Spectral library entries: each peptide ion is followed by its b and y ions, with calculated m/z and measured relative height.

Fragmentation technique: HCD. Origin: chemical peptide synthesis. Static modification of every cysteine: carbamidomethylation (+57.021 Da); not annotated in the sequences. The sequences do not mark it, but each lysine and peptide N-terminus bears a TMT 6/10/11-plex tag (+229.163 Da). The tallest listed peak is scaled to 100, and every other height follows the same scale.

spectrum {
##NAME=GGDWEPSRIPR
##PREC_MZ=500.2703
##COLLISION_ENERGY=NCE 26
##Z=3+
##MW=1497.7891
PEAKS
mass = 175.119, rel = 2, assignment = y1; mass = 272.172, rel = 2, assignment = y2; mass = 363.224, rel = 50, assignment = y6++; mass = 385.256, rel = 1, assignment = y3
mass = 459.240, rel = 54, assignment = b3; mass = 520.785, rel = 100, assignment = y8++; mass = 557.778, rel = 3, assignment = b8++; mass = 614.320, rel = 1, assignment = b9++
mass = 645.319, rel = 10, assignment = b4; mass = 662.846, rel = 3, assignment = b10++; mass = 725.442, rel = 2, assignment = y6; mass = 774.362, rel = 24, assignment = b5
}

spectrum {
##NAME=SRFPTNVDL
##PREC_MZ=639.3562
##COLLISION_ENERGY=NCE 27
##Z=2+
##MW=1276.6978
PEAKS
mass = 132.102, rel = 1, assignment = y1; mass = 247.129, rel = 4, assignment = y2; mass = 409.740, rel = 1, assignment = b5++; mass = 466.761, rel = 6, assignment = b6++
mass = 473.303, rel = 2, assignment = b2; mass = 516.295, rel = 14, assignment = b7++; mass = 573.809, rel = 100, assignment = b8++; mass = 620.372, rel = 2, assignment = b3
mass = 658.341, rel = 2, assignment = y6; mass = 932.515, rel = 1, assignment = b6; mass = 1031.583, rel = 2, assignment = b7
}

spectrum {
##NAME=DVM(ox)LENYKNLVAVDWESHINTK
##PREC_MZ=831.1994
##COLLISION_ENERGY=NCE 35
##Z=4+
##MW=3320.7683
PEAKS
mass = 345.197, rel = 7, assignment = b1; mass = 376.276, rel = 37, assignment = y1; mass = 421.258, rel = 22, assignment = y5++; mass = 444.266, rel = 4, assignment = b2
mass = 464.774, rel = 19, assignment = y6++; mass = 477.323, rel = 19, assignment = y2; mass = 591.366, rel = 100, assignment = y3; mass = 622.335, rel = 15, assignment = y8++
mass = 704.450, rel = 56, assignment = y4; mass = 734.400, rel = 7, assignment = b8++; mass = 791.421, rel = 11, assignment = b9++; mass = 792.442, rel = 7, assignment = y16+++
mass = 833.428, rel = 4, assignment = b5; mass = 841.509, rel = 11, assignment = y5; mass = 847.963, rel = 11, assignment = b10++; mass = 897.497, rel = 26, assignment = b11++
mass = 928.541, rel = 19, assignment = y6; mass = 933.016, rel = 15, assignment = b12++; mass = 982.550, rel = 15, assignment = b13++; mass = 1040.063, rel = 30, assignment = b14++
mass = 1057.584, rel = 7, assignment = y7; mass = 1133.103, rel = 4, assignment = b15++; mass = 1197.624, rel = 7, assignment = b16++; mass = 1241.140, rel = 7, assignment = b17++
}

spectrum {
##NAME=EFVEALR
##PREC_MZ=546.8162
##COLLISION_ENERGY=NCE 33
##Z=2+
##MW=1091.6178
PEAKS
mass = 175.119, rel = 80, assignment = y1; mass = 359.240, rel = 36, assignment = y3; mass = 488.283, rel = 13, assignment = y4; mass = 506.281, rel = 19, assignment = b2
mass = 587.351, rel = 9, assignment = y5; mass = 605.350, rel = 31, assignment = b3; mass = 734.392, rel = 100, assignment = b4; mass = 805.429, rel = 86, assignment = b5
mass = 918.513, rel = 28, assignment = b6
}